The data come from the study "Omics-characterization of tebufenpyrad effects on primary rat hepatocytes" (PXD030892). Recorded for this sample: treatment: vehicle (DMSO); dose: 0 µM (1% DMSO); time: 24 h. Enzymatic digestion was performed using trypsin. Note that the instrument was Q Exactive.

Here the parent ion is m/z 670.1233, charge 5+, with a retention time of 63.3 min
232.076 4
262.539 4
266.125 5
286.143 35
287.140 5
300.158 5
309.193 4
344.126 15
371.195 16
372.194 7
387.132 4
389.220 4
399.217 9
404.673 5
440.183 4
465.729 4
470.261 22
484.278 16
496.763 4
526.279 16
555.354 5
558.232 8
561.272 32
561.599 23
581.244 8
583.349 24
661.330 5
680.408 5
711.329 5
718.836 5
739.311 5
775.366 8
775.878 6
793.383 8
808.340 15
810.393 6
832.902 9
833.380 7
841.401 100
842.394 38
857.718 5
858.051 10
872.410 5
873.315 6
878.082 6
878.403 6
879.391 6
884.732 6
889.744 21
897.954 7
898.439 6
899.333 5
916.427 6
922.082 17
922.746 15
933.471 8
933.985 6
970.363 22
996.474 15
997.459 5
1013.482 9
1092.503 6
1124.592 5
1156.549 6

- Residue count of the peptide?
  Length: 29 residues.

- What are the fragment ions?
  - 389.220: y3
- 526.279: y4
- 810.393: y6
- 996.474: y7
- 1124.592: y8
- 841.401: y13++
- 561.272: y13+++
- 897.954: y14++
- 933.471: y15++
- 1013.482: y16++
- 1092.503: y18++
- 889.744: y22+++
- 922.082: y23+++
- 399.217: b4
- 470.261: b5
- 583.349: b6
- 680.408: b7
- 372.194: y3-NH3
- 793.383: y6-NH3
- 661.330: y10-NH3++
- 718.836: y11-NH3++
- 832.902: y13-NH3++
- 555.354: a6
- 232.076: internal AC(+57.02)
- 266.125: internal HQ
- 286.143: internal VDA
- 300.158: internal DAL
- 581.244: internal PPPC(+57.02)E

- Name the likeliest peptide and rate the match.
  AIVDALPPPC(+57.02)ESAC(+57.02)ALPMDVDKWFHHQKN
Probability correct: 99%

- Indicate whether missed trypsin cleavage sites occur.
  The enzyme failed to cut after K22 and K28, giving a count of 2.

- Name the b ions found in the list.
  b4, b5, b6 and b7.

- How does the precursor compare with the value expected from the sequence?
  Theory gives m/z 670.1219; the error is then +2.0 ppm.